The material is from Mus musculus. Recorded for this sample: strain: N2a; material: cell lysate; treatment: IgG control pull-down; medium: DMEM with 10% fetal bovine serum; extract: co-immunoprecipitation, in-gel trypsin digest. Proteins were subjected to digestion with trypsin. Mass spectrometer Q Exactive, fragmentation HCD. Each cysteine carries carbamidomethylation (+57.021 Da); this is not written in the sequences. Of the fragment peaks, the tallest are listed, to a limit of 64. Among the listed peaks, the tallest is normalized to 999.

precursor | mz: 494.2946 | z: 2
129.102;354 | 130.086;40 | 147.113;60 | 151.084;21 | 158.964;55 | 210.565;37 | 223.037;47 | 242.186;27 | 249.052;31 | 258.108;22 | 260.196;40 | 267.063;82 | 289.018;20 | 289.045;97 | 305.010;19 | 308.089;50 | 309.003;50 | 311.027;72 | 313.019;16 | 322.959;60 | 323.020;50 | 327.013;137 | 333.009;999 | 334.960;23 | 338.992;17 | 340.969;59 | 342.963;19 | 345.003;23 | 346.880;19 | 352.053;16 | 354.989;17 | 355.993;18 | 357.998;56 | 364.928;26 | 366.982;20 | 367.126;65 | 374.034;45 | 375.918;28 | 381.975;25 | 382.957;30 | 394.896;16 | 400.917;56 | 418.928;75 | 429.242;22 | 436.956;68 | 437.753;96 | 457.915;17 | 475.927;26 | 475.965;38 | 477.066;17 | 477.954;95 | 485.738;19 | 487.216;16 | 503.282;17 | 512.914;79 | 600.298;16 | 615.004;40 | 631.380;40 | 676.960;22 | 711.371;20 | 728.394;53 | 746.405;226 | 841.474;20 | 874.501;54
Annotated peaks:
129.102  y1-H2O
130.086  y1-NH3
147.113  y1
242.186  b2
260.196  y2
429.242  y7-NH3++
437.753  y7++
503.282  y4
631.380  y5
711.371  b6-NH3
728.394  b6
746.405  y6
841.474  b7
874.501  y7
Candidates, best first:
1. IKDKNELK (0.99)
Modifications: none | Elemental formula: C43H78N12O14 | Error: -1.4 ppm | Explained intensity: 26% | Bonds covered: 6 of 7 | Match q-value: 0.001 | Protein match: Unconventional myosin-Ib (Myo1b, P46735) | Residues the ladder does not order: N5-E6